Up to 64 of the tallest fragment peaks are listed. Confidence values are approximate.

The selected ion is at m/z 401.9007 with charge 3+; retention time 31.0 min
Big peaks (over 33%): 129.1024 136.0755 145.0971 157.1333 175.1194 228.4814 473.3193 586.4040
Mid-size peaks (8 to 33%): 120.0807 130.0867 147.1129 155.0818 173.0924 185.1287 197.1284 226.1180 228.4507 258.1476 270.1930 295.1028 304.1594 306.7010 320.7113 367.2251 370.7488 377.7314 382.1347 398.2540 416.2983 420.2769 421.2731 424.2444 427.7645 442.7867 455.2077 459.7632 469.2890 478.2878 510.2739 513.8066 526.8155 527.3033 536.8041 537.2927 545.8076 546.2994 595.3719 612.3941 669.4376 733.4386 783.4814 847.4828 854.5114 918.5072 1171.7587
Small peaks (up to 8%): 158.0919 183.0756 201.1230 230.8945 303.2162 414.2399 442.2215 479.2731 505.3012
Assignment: IATANM[Oxidation]LGIRK, 99%
Chemical formula: C51H94N16O15S
Precursor mass error: -0.2 ppm
Explained intensity: 42%
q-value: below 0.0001
Observed mass: 1202.680 Da
Residues whose order the peaks leave open: none
Fragment assignments: y1-H2O (129.1024) | y4 (473.3193) | a2 (157.1333) | y5 (586.4040) | y7-CH4SO (783.4814) | b2 (185.1287) | y8-CH4SO²⁺ (427.7645) | y1 (147.1129) | y1-NH3 (130.0867) | y10-H2O²⁺ (536.8041) | y7 (847.4828) | y7²⁺ (424.2444) | y8²⁺ (459.7632) | y6 (733.4386) | y6²⁺ (367.2251) | y10-NH3²⁺ (537.2927) | y6-CH4SO (669.4376) | y10²⁺ (545.8076) | y10-CH4SO²⁺ (513.8066) | y3 (416.2983) | y2 (303.2162)

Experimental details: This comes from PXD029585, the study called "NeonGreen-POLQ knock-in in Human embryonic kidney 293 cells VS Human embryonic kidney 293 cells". Biological source: Homo sapiens. Recorded for this sample: strain: HEK-293T; material: nuclear extract; extract: mNeonGreen-Trap immunoprecipitation. The proteins were cleaved with trypsin. Acquired on Orbitrap Exploris 480 with HCD.